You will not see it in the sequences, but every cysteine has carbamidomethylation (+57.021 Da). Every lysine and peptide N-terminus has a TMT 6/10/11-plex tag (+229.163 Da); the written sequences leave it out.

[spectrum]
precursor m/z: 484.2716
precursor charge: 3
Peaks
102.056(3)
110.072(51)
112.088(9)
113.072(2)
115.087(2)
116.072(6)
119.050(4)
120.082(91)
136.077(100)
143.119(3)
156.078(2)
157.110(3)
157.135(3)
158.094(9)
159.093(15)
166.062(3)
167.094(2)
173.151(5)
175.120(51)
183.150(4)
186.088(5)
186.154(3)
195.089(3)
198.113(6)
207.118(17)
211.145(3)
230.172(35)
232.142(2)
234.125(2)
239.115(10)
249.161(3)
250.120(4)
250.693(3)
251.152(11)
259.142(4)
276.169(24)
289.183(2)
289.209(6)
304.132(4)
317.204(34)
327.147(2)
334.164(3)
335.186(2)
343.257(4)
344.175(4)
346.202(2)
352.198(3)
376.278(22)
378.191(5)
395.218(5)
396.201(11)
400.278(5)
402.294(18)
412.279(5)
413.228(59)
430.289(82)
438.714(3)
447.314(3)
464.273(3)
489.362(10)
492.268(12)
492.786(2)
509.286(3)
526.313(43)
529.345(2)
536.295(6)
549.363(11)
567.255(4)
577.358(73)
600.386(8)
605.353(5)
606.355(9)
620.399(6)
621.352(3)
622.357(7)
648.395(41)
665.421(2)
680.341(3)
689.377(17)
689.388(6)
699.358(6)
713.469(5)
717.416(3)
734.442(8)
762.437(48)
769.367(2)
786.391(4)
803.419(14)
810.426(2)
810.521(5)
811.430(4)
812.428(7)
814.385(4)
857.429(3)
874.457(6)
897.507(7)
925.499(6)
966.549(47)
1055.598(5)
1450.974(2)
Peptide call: SIFANYLHTR [0.99]
Molecular formula: C64[13C]4H104N17[15N]O17; Monoisotopic mass: 1449.7931 Da; Precursor error: -0.1 ppm; Explained intensity: 75%; Cleavages seen: 9 of 9; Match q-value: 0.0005; Measured neutral mass: 1449.793 Da; Order not shown by the fragments: none
Peak labels:
y1 175.12
y2 276.17
y3 413.23
y3++ 207.12
y4 526.31
y5 689.38
y6 803.42
y7 874.46
b1 317.20
b2 430.29
b3 577.36
b4 648.40
b5 762.44
b6 925.50
y1-H2O 157.11
y1-NH3 158.09
y2-NH3 259.14
y3-H2O 395.22
y3-NH3 396.20
y3-H2O++ 198.11
y4-NH3 509.29
y6-NH3 786.39
y7-NH3 857.43
b2-H2O 412.28
a1 289.21
a2 402.29
a3 549.36
a4 620.40
a5 734.44
a6 897.51
int AN 186.09
int HT 239.12
int LH 251.15
int LHT 352.20
immonium H 110.07
immonium R-NH3 112.09
immonium F 120.08
immonium Y 136.08
intact tag 230.17

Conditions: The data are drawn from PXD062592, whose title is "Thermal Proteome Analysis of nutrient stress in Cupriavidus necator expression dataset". The material is from Cupriavidus necator H16. The sample: strain: H16; material: cells. The digesting enzyme was trypsin. Acquired on Q Exactive. Fragments with a clear isotope pattern were recalculated as singly charged ions.